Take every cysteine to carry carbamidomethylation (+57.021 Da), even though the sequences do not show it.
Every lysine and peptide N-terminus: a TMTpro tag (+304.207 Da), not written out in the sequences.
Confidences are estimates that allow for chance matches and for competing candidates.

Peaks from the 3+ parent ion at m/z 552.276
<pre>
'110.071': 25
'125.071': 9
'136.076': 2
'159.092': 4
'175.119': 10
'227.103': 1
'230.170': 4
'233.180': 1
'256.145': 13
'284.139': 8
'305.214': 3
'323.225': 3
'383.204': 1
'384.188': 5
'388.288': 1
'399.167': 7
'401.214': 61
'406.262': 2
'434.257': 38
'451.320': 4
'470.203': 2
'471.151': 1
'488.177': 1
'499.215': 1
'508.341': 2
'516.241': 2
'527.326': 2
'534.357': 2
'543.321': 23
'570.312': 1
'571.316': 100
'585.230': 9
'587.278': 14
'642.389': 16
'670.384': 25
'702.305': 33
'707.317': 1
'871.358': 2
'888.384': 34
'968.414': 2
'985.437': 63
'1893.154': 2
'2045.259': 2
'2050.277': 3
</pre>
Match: EHVPWDADPER
ID confidence: 99%
Elemental formula: C67[13C]7H108N18[15N]2O23 | Monoisotopic mass: 1653.8072 Da | Explained intensity: 93% | Cleavages seen: 9 of 10 | Protein: Voltage-dependent P/Q-type calcium channel subunit alpha-1A (Cacna1a, P54282) | Residues: 894-904 | Protein's organism: Rattus norvegicus | Order not shown by the fragments: P9-E10
Peak assignments: y1 175.119 | y3 401.214 | y4 516.241 | y5 587.278 | y6 702.305 | y7 888.384 | y8 985.437 | b1 434.257 | b2 571.316 | b3 670.384 | y3-H2O 383.204 | y3-NH3 384.188 | y4-NH3 499.215 | y7-NH3 871.358 | y8-NH3 968.414 | a1 406.262 | a2 543.321 | a3 642.389 | int. PE 227.103 | int. PW-CO 256.145 | int. PW 284.139 | int. PWD 399.167 | int. PWDA 470.203 | int. WDAD 488.177 | int. PWDAD 585.230 | immonium H 110.071 | immonium W 159.092 | intact tag 305.214

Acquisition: Taxonomy: Rattus norvegicus. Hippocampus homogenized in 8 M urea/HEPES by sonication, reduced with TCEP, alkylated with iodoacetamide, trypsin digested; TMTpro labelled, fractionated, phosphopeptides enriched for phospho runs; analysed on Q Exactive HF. Conditions of this sample: material: hippocampus; time: young adult (8 weeks old at start); tmt mix: ethanol gavage and water gavage rats; fraction: 10. The digesting enzyme was trypsin. These spectra were measured on Q Exactive HF.